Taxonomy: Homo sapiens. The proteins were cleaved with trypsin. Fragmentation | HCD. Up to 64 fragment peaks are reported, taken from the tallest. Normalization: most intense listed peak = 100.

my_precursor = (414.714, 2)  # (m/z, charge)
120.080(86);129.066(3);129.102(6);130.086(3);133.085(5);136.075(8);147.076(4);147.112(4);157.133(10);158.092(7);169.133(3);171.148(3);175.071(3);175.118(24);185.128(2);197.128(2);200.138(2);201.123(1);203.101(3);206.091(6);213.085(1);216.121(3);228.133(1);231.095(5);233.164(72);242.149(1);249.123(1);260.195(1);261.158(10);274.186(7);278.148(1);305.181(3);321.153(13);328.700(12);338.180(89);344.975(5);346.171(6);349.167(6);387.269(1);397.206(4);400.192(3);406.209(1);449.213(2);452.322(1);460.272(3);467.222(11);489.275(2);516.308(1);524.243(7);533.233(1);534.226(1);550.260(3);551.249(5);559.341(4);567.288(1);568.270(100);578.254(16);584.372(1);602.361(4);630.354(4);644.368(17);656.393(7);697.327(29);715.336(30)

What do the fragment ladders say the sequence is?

The precursor m/z of 414.714 at charge 2+ translates to a neutral mass of 827.413 Da.

y series, read from the C-terminus, beginning at water plus a proton (19.018):
y1 175.118: +156.100 = R
y2 338.180: +163.062 = Y
y3 467.222: +129.042 = E
y4 568.270: +101.048 = T
y5 715.336: +147.066 = F
Delta mass, final y ion to intact peptide (MH+): 113.08 = L/I

The assignment is LFTEYR, and calculation gives its mass as 827.418 Da. The mass differences alone cannot distinguish L from I.

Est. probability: 0.99
Peaks accounted for: 120.08 = imm(F) | 136.08 = imm(Y) | 158.09 = y1-NH3 | 175.12 = y1 | 203.10 = internal TE-CO | 213.09 = internal TE-H2O | 231.10 = internal TE | 233.16 = a2 | 249.12 = internal FT | 261.16 = b2 | 321.15 = y2-NH3 | 338.18 = y2 | 349.17 = y5-H2O++ | 449.21 = y3-H2O | 467.22 = y3 | 550.26 = y4-H2O | 551.25 = y4-NH3 | 568.27 = y4 | 697.33 = y5-H2O | 715.34 = y5